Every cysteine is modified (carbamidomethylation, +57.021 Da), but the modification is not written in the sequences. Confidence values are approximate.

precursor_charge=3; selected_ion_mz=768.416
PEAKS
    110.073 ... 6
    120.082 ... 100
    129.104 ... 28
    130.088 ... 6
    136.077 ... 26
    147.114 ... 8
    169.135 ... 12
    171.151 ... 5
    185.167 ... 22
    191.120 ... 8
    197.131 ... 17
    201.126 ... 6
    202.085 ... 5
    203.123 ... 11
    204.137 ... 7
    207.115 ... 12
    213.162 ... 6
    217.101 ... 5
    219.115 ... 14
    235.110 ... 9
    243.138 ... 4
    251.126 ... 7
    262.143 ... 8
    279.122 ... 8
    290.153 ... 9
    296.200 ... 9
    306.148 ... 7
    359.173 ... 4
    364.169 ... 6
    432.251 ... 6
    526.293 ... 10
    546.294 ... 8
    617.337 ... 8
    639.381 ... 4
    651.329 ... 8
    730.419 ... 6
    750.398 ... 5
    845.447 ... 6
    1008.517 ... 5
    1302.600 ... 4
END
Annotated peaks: no ion series assigned
Top candidate: unknown
Precursor neutral mass: 2302.226 Da

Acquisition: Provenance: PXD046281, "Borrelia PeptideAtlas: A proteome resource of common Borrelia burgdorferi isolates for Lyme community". The sample under study is from Borreliella burgdorferi. Sample conditions: strain: B31; time: stationary phase; method: Q Exactive.